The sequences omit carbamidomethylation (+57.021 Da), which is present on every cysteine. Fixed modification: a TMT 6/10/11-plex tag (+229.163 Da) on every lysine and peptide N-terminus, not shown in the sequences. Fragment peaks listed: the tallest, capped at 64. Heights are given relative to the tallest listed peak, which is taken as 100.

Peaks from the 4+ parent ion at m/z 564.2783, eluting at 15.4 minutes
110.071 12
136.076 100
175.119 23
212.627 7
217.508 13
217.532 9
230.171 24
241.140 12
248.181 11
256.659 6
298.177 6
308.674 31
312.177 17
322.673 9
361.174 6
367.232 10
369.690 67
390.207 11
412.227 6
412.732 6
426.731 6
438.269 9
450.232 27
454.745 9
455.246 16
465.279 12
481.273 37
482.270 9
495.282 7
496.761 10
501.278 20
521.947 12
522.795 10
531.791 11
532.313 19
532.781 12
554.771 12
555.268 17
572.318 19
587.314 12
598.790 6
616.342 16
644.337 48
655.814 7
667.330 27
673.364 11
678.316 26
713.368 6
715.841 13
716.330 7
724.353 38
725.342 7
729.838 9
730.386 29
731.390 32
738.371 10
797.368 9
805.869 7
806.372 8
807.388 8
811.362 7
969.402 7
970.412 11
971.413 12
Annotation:
465.28 y5++
522.80 y6++ +D
587.31 y7++ +E
667.33 y8++ +C
724.35 y9++ +N
367.23 b1 +H
212.63 b2++ +G
481.27 b3 +G
241.14 b3++
644.34 b4 +Y
322.67 b4++
555.27 y4-NH3
715.84 y9-NH3++
797.37 y10-NH3++
616.34 a4
110.07 H immonium
136.08 Y immonium
230.17 whole tag
Plausible peptides:
1. HGGYYNCEDKYRPH (prob. 0.99)
Modifications: only the fixed ones; Theoretical neutral mass: 2253.0791 Da; Mass error: +2.2 ppm; Explained intensity: 40%; Backbone bonds with an ion: 9 of 13; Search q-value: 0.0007; Protein match: Tissue alpha-L-fucosidase (Fuca1, P17164); Organism: Rattus norvegicus; Measured neutral mass: 2253.084 Da; Specificity: one end was not made by the enzyme

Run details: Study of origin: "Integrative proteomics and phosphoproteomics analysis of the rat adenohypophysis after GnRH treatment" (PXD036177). Organism(s): Rattus norvegicus. Sample conditions: material: adenohypophysis; multiplexed conditions: negative control and GnRH (gonadorelin) treated. enzyme=trypsin. The instrument was Q Exactive HF, and the fragmentation method was HCD.